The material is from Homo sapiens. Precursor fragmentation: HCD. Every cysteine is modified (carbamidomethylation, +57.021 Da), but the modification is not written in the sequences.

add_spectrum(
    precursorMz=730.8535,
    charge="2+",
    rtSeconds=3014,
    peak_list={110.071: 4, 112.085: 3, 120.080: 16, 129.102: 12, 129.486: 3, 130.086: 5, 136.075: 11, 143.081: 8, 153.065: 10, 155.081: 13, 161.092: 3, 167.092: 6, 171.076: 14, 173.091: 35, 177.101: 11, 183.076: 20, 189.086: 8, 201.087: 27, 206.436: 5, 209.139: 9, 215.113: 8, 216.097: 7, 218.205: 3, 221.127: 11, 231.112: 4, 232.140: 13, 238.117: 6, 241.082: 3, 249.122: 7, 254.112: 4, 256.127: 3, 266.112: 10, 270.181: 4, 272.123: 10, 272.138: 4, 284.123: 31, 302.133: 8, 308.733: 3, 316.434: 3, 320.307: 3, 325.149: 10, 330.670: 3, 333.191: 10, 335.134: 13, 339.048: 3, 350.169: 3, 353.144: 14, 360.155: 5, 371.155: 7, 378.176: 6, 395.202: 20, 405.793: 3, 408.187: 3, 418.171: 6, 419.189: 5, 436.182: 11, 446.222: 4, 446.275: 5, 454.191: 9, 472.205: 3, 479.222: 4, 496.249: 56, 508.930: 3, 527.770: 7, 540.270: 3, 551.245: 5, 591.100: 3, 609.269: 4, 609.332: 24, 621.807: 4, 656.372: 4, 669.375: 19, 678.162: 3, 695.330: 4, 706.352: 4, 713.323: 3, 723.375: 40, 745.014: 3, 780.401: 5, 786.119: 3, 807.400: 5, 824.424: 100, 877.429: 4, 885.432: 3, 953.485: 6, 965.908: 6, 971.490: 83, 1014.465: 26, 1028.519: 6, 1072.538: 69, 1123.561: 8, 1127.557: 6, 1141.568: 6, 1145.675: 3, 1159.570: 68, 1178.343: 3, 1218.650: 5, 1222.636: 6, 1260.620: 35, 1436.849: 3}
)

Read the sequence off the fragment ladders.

Given a precursor m/z of 730.8535 and a charge of 2+, the neutral mass equals 1459.692 Da.

The y-ion series, read from the C-terminus, with a start of 19.018 (water plus a proton):
y2 232.140: +213.122 = a gap (could be G + R, or N + V, in either order)
y3 395.202: +163.062 = Y
y4 496.249: +101.047 = T
y5 609.332: +113.083 = L/I
y6 723.375: +114.043 = N
y7 824.424: +101.049 = T
y8 971.490: +147.066 = F
y9 1072.538: +101.048 = T
y10 1159.570: +87.032 = S
y11 1260.620: +101.050 = T
Gap between the last y ion and the whole peptide (MH+): 200.08 = a gap (could be A + E, in either order)

b series read N-terminus first; origin at a proton (1.007):
b2 201.087: +200.080 = a gap (could be A + E, in either order)
b3 302.133: +101.046 = T

Partial sequence: <200.080>TSTFTNLTY<213.122>. Leu and Ile weigh the same, so both are written L.

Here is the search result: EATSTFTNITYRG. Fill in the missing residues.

Gap 200.080 -> EA (200.080)
Gap 213.122 -> RG (213.123)
Whole peptide: calculated 1459.694 Da, measured 1459.692.

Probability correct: 99%
Matched peaks: y7 at 824.424, y8 at 971.490, y9 at 1072.538, y10 at 1159.570, y4 at 496.249, y6 at 723.375, y11 at 1260.620, a2 at 173.091, b3-H2O at 284.123, b2 at 201.087, y5 at 609.332, y3 at 395.202, b2-H2O at 183.076, Imm-F at 120.080, internal TS-H2O at 171.076, y2 at 232.140, Imm-Y at 136.075, internal TF-CO at 221.127, y2-NH3 at 215.113, b3 at 302.133, internal TS at 189.086, y9-H2O++ at 527.770, internal TF at 249.122, b4-H2O at 371.155, internal TN at 216.097, y3-NH3 at 378.176, y10-H2O at 1141.568, y8-H2O at 953.485, y7-NH3 at 807.400, y11-H2O++ at 621.807, y4-NH3 at 479.222, internal TF-H2O at 231.112, y6-NH3 at 706.352, Imm-R-NH3 at 112.085, internal TFT at 350.169, b5-H2O at 472.205, internal TS-CO at 161.092